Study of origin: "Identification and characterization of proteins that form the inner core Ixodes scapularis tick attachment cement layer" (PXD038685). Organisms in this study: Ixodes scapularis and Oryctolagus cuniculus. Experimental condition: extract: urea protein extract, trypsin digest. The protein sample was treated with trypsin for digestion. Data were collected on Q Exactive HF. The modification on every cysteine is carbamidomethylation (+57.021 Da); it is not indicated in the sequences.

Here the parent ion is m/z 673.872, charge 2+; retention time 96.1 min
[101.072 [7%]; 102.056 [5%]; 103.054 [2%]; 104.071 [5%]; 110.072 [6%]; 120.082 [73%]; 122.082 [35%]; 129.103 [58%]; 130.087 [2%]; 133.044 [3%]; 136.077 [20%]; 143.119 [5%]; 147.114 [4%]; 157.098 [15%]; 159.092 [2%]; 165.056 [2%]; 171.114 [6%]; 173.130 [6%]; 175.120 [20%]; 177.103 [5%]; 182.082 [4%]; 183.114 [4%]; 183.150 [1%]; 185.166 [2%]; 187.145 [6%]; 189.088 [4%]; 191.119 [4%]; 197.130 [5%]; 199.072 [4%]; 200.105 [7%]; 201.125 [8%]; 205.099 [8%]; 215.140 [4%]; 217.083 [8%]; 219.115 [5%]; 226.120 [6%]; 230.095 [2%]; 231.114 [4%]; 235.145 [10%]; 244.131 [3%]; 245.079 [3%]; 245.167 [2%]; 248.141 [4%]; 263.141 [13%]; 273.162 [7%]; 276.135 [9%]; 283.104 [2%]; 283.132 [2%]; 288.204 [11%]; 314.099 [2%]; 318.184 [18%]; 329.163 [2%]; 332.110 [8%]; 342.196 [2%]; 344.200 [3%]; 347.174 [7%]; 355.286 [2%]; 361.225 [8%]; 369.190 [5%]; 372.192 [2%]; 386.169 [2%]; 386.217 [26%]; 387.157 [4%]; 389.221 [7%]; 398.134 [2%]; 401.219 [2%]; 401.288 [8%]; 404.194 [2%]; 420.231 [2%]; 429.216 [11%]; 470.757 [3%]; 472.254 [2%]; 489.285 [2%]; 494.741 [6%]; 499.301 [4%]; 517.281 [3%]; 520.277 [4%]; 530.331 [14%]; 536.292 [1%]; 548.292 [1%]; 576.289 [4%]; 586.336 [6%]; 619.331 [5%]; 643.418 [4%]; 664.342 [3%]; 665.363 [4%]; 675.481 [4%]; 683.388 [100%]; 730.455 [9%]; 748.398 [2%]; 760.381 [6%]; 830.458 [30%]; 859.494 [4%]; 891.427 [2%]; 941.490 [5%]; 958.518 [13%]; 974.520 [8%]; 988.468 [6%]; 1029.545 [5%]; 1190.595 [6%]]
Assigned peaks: 175.120 is y1; 386.217 is y3; 499.301 is y4; 586.336 is y5; 683.388 is y6; 342.196 is y6^2+; 830.458 is y7; 958.518 is y8; 1029.545 is y9; 171.114 is b2; 318.184 is b3; 389.221 is b4; 517.281 is b5; 664.342 is b6; 369.190 is y3-NH3; 941.490 is y8-NH3; 470.757 is y8-H2O^2+; 143.119 is a2; 361.225 is a4; 489.285 is a5; 665.363 is parent-NH3^2+; 173.130 is SL-CO internal; 177.103 is GF-CO internal; 183.114 is SL-H2O internal; 191.119 is FA-CO internal; 200.105 is AQ internal; 201.125 is SL internal; 205.099 is GF internal; 219.115 is FA internal; 248.141 is QF-CO internal; 276.135 is QF internal; 347.174 is FAQ internal; 404.194 is GFAQ internal; 101.072 is imm Q; 120.082 is imm F
Peptide: LGFAQFPSLPNR
Match confidence: 99%
From protein: Putative aminopeptidase (A0A4D5RLJ2)